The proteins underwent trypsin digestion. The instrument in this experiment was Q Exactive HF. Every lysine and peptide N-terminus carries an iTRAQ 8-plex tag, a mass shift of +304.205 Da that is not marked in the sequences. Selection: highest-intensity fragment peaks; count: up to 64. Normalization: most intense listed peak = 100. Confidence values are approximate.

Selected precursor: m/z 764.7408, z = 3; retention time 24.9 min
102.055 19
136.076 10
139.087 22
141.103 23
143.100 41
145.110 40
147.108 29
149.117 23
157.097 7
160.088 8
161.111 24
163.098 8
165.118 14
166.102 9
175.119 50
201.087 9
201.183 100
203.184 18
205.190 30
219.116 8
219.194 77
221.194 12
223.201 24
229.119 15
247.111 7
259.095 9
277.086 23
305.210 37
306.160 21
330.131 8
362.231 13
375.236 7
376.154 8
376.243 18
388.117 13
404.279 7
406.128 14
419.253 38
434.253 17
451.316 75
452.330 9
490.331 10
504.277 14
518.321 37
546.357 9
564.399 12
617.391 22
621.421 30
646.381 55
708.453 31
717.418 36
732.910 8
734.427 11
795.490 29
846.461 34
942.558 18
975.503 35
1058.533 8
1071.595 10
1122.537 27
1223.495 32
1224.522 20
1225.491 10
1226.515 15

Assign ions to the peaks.
451.316 y1+, 564.399 y2+, 621.421 y3+, 708.453 y4+, 795.490 y5+, 942.558 y6+, 1071.595 y7+, 419.253 b1+, 518.321 b2+, 646.381 b3+, 717.418 b4+, 846.461 b5+, 975.503 b6+, 1122.537 b7+, 1058.533 b7-CH4SO+, 490.331 a2+, 330.131 internal AEE, 376.154 internal EM[Oxidation]V, 388.117 internal EEM[Oxidation]-H2O, 406.128 internal EEM[Oxidation], 102.055 E immonium, 305.210 intact tag

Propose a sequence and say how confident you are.
NVQAEEM[Oxidation]VEFSSGLK 99%

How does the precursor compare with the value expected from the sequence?
A theoretical m/z of 764.7382 puts the error at +3.4 ppm.